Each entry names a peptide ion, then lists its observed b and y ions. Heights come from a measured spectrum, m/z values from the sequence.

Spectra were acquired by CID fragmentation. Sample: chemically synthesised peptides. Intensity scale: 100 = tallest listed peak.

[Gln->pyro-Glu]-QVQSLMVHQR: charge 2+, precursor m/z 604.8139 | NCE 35
175.119 2 y1
211.108 3 b2
303.178 18 y2
339.166 18 b3
392.218 2 y6++
426.198 17 b4
435.734 10 y7++
440.236 68 y3
499.764 4 y8++
539.305 82 y4
549.298 1 y9++
670.345 100 y5
769.391 5 b7
783.429 16 y6
870.461 21 y7
906.450 14 b8
1034.509 6 b9

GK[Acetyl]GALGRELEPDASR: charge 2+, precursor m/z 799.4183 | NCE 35
262.151 1 y2
285.156 3 b3
333.188 51 y3
341.703 4 b7++
356.193 2 b4
469.277 1 b5
527.288 6 b10++
536.773 2 y9++
545.268 58 y5
565.283 2 y10++
621.826 7 y11++
657.344 5 y12++
668.846 4 b13++
674.310 4 y6
682.399 7 b7
685.855 7 y13++
712.362 1 b14++
770.908 4 y14++
787.394 12 y7
811.442 6 b8
916.437 10 y8
924.526 8 b9
1053.569 93 b10
1072.538 3 y9
1150.621 2 b11
1265.648 100 b12
1313.681 1 y12
1336.686 6 b13
1423.718 7 b14

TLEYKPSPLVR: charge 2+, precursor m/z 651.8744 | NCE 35
215.139 6 b2
344.182 12 b3
398.756 2 y7++
480.287 7 y8++
484.324 2 y4
507.245 7 b4
544.809 7 y9++
571.356 2 y5
601.351 3 y10++
635.340 2 b5
668.409 100 y6
796.504 16 y7
959.567 13 y8
1088.610 5 y9
1128.630 2 b10

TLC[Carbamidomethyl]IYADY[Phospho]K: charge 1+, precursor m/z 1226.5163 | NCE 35
375.170 4 b3
390.142 61 y2
488.254 7 b4
505.169 43 y3
576.207 58 y4
651.317 4 b5
722.354 6 b6
739.270 100 y5
837.381 9 b7
852.354 41 y6
1012.385 52 y7
1080.411 14 b8
1125.469 5 y8

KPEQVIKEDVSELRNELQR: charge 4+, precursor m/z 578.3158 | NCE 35
226.155 2 b2
355.198 7 b3
382.207 5 y9+++
416.262 7 y3
464.770 83 y7++
476.777 7 b8++
496.586 5 y12+++
529.291 7 y8++
534.290 12 b9++
539.285 19 y13+++
545.304 5 y4
551.305 5 b14+++
572.807 10 y9++
582.325 5 b5
622.341 26 y10++
627.340 7 b11++
632.334 7 b16+++
652.688 21 y16+++
659.347 5 y5
670.029 5 b17+++
679.855 55 y11++
691.862 19 b12++
695.409 40 b6
712.715 5 b18+++
728.054 100 y18+++
744.376 86 y12++
808.424 48 y13++
823.504 5 b7
864.966 17 y14++
914.500 10 y15++
978.529 7 y16++
1004.539 2 b17++

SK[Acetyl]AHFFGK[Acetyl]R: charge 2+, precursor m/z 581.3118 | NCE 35
175.119 3 y1
258.145 20 b2
329.182 34 b3
345.224 4 y2
402.246 34 y3
417.224 40 y6++
452.743 28 y7++
466.241 36 b4
494.256 2 b8++
537.796 17 y8++
549.314 78 y4
613.309 33 b5
696.383 100 y5
760.378 23 b6
817.399 5 b7
833.442 79 y6
904.479 81 y7
987.505 17 b8

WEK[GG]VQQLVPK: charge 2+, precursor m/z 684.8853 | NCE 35
244.166 58 y2
292.692 2 y5++
316.129 5 b2
343.234 16 y3
356.721 2 y6++
456.318 6 y4
457.230 3 b6++
513.772 2 b7++
527.324 32 y8++
558.267 20 b3
563.306 3 b8++
584.377 13 y5
591.846 8 y9++
611.833 6 b9++
657.336 29 b4
712.435 28 y6
785.394 5 b5
811.504 34 y7
913.453 4 b6
1026.537 15 b7
1053.641 22 y8
1125.605 100 b8
1182.684 2 y9
1222.658 2 b9

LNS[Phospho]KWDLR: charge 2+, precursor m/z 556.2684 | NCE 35
175.119 4 y1
228.134 3 b2
288.203 100 y2
359.206 1 y5++
395.133 3 b3
403.230 7 y3
442.705 3 y6++
499.726 9 y7++
523.228 8 b4
589.309 10 y4
709.307 6 b5
717.404 6 y5
824.334 54 b6
884.403 2 y6
937.418 1 b7

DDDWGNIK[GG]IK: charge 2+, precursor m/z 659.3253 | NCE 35
231.061 5 b2
260.197 9 y2
346.088 18 b3
486.785 30 y7++
502.335 48 y3
529.731 4 b8++
532.167 13 b4
544.298 17 y8++
586.273 7 b9++
589.189 9 b5
601.812 23 y9++
615.419 19 y4
703.232 14 b6
729.462 20 y5
786.483 100 y6
816.316 21 b7
972.562 19 y7
1058.454 44 b8
1087.589 4 y8
1171.538 11 b9

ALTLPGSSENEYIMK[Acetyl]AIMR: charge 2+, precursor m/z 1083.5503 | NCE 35
399.260 2 b4
419.243 2 y3
490.281 5 y4
640.366 1 b7
660.386 7 y5
791.427 10 y6
835.897 1 y14++
838.914 3 b15++
856.441 2 b9
884.424 100 y15++
904.511 4 y7
940.966 21 y16++
970.484 2 b10
991.490 4 y17++
996.494 1 b18++
1067.574 7 y8
1099.527 1 b11
1196.617 3 y9
1262.590 2 b12
1310.660 5 y10
1375.674 4 b13
1439.702 5 y11
1526.734 5 y12
1613.766 2 y13
1670.788 3 y14
1676.820 2 b15
1747.857 1 b16
1767.840 38 y15